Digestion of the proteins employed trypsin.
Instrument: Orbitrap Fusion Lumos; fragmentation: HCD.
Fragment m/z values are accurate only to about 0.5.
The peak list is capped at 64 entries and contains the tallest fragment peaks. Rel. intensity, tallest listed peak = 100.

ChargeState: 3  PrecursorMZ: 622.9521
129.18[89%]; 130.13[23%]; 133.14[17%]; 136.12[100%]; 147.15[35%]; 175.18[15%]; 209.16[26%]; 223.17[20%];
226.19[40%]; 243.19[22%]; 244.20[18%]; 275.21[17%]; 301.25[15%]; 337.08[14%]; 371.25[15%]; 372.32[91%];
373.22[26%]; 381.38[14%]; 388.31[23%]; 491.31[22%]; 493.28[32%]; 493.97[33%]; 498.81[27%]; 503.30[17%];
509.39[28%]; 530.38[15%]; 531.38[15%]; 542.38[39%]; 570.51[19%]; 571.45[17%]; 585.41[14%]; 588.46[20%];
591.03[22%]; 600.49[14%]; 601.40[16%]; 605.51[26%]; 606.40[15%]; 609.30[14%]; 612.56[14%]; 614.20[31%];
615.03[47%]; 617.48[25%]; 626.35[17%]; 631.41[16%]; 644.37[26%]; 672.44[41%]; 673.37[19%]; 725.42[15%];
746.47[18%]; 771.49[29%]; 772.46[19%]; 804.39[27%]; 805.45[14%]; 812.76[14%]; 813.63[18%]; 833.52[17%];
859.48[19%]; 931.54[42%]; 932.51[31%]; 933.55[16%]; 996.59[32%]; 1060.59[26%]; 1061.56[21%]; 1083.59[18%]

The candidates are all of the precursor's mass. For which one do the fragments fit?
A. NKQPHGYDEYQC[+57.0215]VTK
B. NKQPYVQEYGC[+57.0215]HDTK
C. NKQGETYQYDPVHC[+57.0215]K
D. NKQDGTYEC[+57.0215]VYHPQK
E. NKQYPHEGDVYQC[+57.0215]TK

NKQDGTYEC[+57.0215]VYHPQK, choice D.

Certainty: 99%
Ion assignments:
mz,ion
129.18,y1-H2O
136.12,immonium Y
147.15,y1
226.19,b2-NH3
243.19,b2
275.21,y2
371.25,b3
372.32,y3
373.22,y3 isotope
509.39,y4
542.38,y13+++
612.56,y9++
626.35,b6-H2O
644.37,b6
672.44,y5
673.37,y5 isotope
771.49,y6
772.46,y6 isotope
931.54,y7
932.51,y7 isotope
1060.59,y8
1061.56,y8 isotope